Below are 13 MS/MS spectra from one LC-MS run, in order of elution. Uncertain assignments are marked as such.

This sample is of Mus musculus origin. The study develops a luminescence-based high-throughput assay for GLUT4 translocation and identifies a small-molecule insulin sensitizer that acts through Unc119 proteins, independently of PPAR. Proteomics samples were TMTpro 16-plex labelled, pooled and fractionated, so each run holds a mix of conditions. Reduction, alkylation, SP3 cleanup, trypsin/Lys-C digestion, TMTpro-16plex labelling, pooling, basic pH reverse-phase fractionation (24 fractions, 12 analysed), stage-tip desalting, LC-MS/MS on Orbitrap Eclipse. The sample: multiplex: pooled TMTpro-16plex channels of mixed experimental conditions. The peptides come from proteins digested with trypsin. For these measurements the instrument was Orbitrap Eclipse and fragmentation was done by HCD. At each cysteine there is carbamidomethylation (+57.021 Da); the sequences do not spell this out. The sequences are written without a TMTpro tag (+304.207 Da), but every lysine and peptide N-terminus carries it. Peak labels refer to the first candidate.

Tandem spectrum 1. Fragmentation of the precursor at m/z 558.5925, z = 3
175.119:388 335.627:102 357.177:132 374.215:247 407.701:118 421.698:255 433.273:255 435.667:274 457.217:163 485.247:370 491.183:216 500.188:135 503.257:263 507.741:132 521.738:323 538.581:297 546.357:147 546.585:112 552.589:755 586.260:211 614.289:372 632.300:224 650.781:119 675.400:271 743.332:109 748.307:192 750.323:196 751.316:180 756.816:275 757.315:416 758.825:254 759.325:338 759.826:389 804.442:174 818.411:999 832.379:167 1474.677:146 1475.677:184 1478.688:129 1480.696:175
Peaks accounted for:
175.119,y1
374.215,y3
503.257,y4
632.300,y5
832.379,y7
500.188,y8++
433.273,b1
546.357,b2
675.400,b3
485.247,y4-H2O
614.289,y5-H2O
743.332,y6-H2O
491.183,y8-H2O++
552.589,prec-H2O+++
Best candidate: QLEEAEEEAQR + a calcium ion in place of two protons (+37.947 Da) (site open) (90%)

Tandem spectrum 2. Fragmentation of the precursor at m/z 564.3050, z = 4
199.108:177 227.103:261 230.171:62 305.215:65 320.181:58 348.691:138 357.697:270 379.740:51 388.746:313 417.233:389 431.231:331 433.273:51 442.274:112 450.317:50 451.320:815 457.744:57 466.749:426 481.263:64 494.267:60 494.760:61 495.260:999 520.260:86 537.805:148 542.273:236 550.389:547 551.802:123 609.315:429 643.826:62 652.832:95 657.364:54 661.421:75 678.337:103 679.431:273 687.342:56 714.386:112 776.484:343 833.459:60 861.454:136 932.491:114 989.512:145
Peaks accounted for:
451.320,y1
550.389,y2
679.431,y3
776.484,y4
388.746,y4++
442.274,b1
657.364,b4
714.386,b5
357.697,b5++
861.454,b6
431.231,b6++
932.491,b7
466.749,b7++
989.512,b8
495.260,b8++
551.802,b9++
609.315,b10++
652.832,b11++
661.421,y3-H2O
379.740,y4-H2O++
320.181,b4-H2O++
348.691,b5-H2O++
457.744,b7-H2O++
643.826,b11-H2O++
687.342,b12-H2O++
833.459,a6
199.108,internal-PE-CO
227.103,internal-PE
305.215,cleaved tag
Best candidate: HGGTGFAGIDSSSPEVK (99%)

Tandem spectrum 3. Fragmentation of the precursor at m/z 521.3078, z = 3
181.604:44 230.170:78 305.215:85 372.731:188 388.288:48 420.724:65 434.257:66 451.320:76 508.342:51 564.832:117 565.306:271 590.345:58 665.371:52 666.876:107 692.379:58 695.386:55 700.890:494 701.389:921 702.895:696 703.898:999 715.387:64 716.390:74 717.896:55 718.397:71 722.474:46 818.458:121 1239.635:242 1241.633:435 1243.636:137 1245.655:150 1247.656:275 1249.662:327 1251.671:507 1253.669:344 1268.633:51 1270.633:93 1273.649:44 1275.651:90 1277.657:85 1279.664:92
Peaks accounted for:
451.320,y1
508.342,y2
722.474,y4
564.832,y8++
434.257,b1
590.345,b3
305.215,cleaved tag
Best candidate: EGVVEITGK with a sodium ion in place of a proton (+21.982 Da) (unlocalised) (40%) / other (60%)

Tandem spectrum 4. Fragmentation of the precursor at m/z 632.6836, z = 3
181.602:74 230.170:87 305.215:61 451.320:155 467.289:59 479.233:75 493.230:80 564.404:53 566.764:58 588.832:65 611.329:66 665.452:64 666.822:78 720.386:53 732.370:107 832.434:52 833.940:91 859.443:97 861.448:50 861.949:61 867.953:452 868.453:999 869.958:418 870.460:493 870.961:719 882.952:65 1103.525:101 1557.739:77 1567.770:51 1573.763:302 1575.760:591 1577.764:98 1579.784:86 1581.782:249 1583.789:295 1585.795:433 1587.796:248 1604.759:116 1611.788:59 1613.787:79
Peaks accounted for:
451.320,y1
564.404,y2
665.452,y3
588.832,y7++
720.386,b4
305.215,cleaved tag
Best candidate: TNAENEFVTIK with a sodium ion in place of a proton (+21.982 Da); the site is not settled (40%) / other (60%)

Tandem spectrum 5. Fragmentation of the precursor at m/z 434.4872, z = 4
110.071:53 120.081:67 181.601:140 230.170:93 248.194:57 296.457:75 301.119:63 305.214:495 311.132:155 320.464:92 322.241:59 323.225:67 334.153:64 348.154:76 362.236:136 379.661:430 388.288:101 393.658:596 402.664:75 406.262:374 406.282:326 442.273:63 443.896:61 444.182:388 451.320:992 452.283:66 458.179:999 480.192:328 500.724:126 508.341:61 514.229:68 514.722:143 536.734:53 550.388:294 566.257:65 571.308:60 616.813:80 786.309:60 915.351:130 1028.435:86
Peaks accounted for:
451.320,y1
550.388,y2
616.813,y7++
406.262,b1
305.214,cleaved tag
Best candidate: TPCEEILVK and a calcium ion in place of two protons (+37.947 Da), position not fixed by the fragments (90%)

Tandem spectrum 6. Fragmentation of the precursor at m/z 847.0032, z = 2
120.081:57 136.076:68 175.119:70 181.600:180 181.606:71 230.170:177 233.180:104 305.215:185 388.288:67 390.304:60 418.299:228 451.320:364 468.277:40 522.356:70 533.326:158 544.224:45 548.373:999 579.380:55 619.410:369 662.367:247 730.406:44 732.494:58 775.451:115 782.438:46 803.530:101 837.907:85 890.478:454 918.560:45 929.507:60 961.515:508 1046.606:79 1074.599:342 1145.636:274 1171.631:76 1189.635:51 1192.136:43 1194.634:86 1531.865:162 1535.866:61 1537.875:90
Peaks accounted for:
451.320,y1
548.373,y2
619.410,y3
732.494,y4
803.530,y5
918.560,y6
418.299,b1
533.326,b2
662.367,b3
775.451,b4
890.478,b5
961.515,b6
1074.599,b7
1145.636,b8
390.304,a1
1046.606,a7
305.215,cleaved tag
Best candidate: IDELDAIAPK (99%)

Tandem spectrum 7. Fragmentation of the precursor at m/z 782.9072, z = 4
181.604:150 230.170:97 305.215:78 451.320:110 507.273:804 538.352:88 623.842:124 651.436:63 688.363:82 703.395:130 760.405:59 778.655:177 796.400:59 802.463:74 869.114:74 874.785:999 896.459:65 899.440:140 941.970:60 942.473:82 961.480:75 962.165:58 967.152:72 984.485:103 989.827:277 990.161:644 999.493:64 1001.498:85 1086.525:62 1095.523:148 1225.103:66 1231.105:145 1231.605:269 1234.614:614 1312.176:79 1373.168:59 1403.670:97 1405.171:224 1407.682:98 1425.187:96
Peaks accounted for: nothing assigned
Best candidate: not identified

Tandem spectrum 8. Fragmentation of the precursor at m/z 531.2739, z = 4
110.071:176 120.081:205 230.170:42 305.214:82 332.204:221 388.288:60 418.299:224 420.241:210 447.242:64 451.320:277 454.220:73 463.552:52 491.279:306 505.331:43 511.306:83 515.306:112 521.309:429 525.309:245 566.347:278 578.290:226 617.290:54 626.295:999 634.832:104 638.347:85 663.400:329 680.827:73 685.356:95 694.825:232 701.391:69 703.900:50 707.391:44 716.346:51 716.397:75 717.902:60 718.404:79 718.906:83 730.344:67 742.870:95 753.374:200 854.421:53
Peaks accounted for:
451.320,y1
566.347,y2
663.400,y3
332.204,y3++
578.290,y7++
634.832,y8++
685.356,y9++
742.870,y10++
420.241,b1
491.279,b2
638.347,b3
753.374,b4
854.421,b5
694.825,b9++
730.344,b10++
110.071,immonium H
120.081,immonium F
305.214,cleaved tag
Best candidate: DAFDTLFDHAPDK plus a sodium ion in place of a proton (+21.982 Da), site not determined (90%)

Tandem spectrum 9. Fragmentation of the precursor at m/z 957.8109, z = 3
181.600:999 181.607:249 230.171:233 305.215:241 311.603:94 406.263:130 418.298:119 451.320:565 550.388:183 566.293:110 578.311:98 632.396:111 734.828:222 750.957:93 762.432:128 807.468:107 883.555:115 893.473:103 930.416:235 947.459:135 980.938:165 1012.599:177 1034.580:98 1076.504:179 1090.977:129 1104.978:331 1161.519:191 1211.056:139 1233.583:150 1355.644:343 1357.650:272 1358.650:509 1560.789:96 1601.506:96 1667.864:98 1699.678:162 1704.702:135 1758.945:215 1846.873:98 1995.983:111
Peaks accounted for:
451.320,y1
550.388,y2
883.555,y5
1012.599,y6
1667.864,y12
1995.983,y15
1233.583,y18++
406.263,b1
566.293,b2
947.459,b5
1076.504,b6
305.215,cleaved tag
Best candidate: TCFYAEQGGQIYDEGYLVK and a sodium ion in place of a proton (+21.982 Da), position not fixed by the fragments (90%)

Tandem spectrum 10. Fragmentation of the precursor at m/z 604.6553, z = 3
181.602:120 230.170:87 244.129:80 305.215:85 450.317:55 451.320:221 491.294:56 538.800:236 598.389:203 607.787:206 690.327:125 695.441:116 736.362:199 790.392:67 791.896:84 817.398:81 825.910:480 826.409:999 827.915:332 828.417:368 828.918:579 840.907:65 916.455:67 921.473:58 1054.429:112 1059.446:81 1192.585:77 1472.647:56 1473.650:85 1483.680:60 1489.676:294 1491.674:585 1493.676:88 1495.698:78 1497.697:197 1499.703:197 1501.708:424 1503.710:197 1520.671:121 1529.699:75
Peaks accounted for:
451.320,y1
598.389,y2
538.800,y6++
736.362,b4
305.215,cleaved tag
Best candidate: GMQDLVEDFK + a sodium ion in place of a proton (+21.982 Da) (site open) (30%) / other (70%)

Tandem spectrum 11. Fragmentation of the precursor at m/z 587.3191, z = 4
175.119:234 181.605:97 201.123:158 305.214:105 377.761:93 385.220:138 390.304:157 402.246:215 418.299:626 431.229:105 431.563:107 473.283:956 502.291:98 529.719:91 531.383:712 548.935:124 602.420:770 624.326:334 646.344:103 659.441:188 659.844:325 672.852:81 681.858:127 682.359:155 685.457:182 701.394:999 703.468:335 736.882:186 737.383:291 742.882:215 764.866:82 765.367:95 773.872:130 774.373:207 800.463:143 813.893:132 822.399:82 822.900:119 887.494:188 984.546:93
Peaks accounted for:
175.119,y1
402.246,y3
473.283,y4
701.394,y6
800.463,y7
887.494,y8
984.546,y9
773.872,y14++
822.399,y15++
418.299,b1
531.383,b2
602.420,b3
703.468,b4
385.220,y3-NH3
764.866,y14-H2O++
765.367,y14-NH3++
813.893,y15-NH3++
685.457,b4-H2O
390.304,a1
305.214,cleaved tag
774.373,y14++ M+1
822.900,y15++ M+1
Best candidate: ILATPPQEDAPSVDIANIR plus a sodium ion in place of a proton (+21.982 Da), site not determined (90%)

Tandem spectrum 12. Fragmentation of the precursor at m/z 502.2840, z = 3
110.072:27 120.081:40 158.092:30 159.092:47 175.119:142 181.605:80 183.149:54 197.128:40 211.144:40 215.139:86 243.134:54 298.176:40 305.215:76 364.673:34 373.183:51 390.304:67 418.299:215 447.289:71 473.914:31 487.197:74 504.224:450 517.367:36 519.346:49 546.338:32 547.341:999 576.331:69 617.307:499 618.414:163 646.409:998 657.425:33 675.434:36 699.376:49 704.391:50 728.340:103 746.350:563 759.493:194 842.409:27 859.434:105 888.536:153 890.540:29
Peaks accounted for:
175.119,y1
373.183,y3
504.224,y4
617.307,y5
746.350,y6
859.434,y7
418.299,b1
547.341,b2
646.409,b3
759.493,b4
888.536,b5
158.092,y1-NH3
487.197,y4-NH3
728.340,y6-H2O
364.673,y6-H2O++
842.409,y7-NH3
390.304,a1
519.346,a2
618.414,a3
215.139,internal-IE-CO
243.134,internal-IE
305.215,cleaved tag
Best candidate: IEVIEIMT(-18.01)DR (60%) / IEVIEIMTD(-18.01)R (30%)
The doubt is over which residue is modified.

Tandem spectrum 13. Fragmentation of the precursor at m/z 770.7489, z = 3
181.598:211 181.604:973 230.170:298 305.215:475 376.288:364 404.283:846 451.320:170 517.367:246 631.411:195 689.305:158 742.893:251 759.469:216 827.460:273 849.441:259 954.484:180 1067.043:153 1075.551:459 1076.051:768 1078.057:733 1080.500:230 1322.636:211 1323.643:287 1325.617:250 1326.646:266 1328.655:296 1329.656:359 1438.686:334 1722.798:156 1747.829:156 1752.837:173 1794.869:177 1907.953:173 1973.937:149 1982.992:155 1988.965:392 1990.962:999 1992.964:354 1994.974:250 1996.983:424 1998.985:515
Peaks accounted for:
451.320,y1
827.460,y5
1438.686,y10
404.283,b1
517.367,b2
631.411,b3
759.469,b4
376.288,a1
305.215,cleaved tag
Best candidate: VINQILTEMDGMSTK, carrying a sodium ion in place of a proton (+21.982 Da) at an undetermined site (90%)